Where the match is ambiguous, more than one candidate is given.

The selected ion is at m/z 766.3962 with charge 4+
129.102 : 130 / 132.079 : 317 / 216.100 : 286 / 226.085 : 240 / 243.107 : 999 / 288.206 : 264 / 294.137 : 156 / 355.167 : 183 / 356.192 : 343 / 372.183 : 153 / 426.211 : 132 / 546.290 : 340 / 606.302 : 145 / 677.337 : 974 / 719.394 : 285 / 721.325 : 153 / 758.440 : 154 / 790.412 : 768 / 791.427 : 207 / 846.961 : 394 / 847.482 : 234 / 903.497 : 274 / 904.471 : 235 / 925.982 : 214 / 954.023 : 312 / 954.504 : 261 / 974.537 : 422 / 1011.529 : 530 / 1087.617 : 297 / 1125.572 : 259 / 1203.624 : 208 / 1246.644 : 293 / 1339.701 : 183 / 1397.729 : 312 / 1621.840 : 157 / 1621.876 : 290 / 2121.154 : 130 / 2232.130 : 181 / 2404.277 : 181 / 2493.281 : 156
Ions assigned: 288.206 = y2 +IR, 546.290 = y4 +EE, 677.337 = y5 +M, 790.412 = y6 +I, 903.497 = y7 +L, 974.537 = y8 +A, 1087.617 = y9 +L, 1339.701 = y11 +HD, 1621.876 = y14 +PKG, 846.961 = y15++ +A, 904.471 = y16++ +D, 1011.529 = y18++ +DV, 1246.644 = y23++, 243.107 = b2 +NQ, 356.192 = b3 +I, 2232.130 = y20-NH3, 226.085 = b2-NH3, 216.100 = int. SQ
Proposed peptide: NQISQSGVQVDVDAPKGHDLALIMEEIR
P(correct): 0.99
PTMs: none
Theoretical neutral mass: 3061.5502 Da
Precursor mass error: +1.8 ppm
Bond coverage: 15 of 27
Stretches of unproven order: N1-Q2, S4-Q5, S6-V10, D11-V12, P15-G17, H18-D19, I27-R28

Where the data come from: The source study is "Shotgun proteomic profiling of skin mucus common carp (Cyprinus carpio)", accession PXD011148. Sample species: Cyprinus carpio. Experimental condition: material: skin mucus; treatment: Ichthyophthirius multifiliis exposure by cohabitation; time: 9 days post-exposure; group: exposed 9 days. Digestion was done with trypsin. The spectra were recorded on TripleTOF 5600.